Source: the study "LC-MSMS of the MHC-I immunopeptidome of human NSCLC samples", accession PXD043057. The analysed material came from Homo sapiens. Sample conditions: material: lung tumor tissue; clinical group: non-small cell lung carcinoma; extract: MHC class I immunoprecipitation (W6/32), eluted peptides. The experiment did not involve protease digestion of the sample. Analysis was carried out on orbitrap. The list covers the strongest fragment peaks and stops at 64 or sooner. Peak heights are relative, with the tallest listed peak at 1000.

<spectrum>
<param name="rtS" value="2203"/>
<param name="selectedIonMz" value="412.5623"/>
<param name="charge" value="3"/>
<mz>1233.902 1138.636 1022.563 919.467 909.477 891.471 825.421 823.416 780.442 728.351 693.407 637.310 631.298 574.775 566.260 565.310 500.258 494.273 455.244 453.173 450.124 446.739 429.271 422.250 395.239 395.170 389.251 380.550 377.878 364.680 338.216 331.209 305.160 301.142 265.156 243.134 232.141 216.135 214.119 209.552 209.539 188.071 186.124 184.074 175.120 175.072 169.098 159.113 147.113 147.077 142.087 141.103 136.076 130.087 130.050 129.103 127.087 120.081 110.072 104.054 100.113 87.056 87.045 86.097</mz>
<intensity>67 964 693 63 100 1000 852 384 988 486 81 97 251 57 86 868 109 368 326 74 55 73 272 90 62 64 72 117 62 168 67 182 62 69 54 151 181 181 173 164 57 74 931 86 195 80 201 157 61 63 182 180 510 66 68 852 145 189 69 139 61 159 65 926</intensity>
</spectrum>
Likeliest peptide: NVIESKAYVGR (prob. 0.99)
Mods: none | Chemical formula: C54H90N16O17 | Calculated monoisotopic mass: 1234.6670 Da | Matched intensity: 51% | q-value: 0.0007 | Taxon: Homo sapiens | Order not shown by the fragments: N1-V2
Fragment annotation:
86.097	imm(L/I)
87.056	a1
136.076	imm(Y)
175.120	y1
186.124	a2
214.119	b2
216.135	internal-SK
232.141	y2
243.134	internal-IE
331.209	y3
455.244	y8²⁺
494.273	y4
565.310	y5
693.407	y6
780.442	y7
891.471	y8-H2O
909.477	y8
1022.563	y9